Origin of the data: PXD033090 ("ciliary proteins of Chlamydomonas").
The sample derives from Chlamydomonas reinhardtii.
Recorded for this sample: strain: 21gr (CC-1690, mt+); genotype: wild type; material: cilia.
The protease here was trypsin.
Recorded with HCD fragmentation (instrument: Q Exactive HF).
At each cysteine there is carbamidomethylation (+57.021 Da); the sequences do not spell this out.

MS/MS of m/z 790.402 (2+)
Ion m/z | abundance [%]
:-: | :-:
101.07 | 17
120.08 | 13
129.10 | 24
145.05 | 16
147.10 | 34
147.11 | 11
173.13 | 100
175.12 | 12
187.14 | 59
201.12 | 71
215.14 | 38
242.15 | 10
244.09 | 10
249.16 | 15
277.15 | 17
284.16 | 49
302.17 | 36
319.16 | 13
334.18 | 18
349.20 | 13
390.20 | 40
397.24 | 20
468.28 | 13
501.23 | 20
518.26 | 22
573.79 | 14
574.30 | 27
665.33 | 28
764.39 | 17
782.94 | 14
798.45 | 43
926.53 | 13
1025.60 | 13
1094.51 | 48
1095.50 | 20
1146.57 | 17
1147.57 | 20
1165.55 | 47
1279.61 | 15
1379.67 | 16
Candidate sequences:
1) TVTLASDQVFQAGDK, confident
PTMs: none
Monoisotopic mass: 1578.7890 Da
Cleavages seen: 10 of 14
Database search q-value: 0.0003
Neutral mass: 1578.789 Da
Ions assigned:
  173.13 a2
  201.12 b2
  187.14 internal TL-28
  284.16 b3-18
  1094.51 y10
  1165.55 y11
  390.20 y4
  215.14 internal TL
  302.17 b3
  665.33 y6
  129.10 y1-18
  518.26 y5
  397.24 b4-18
  501.23 y5-17
  764.39 y7
  101.07 Imm-Q
  1379.67 y13
  120.08 Imm-F
  319.16 y3
  468.28 b5-18
  147.11 y1
  244.09 internal DQ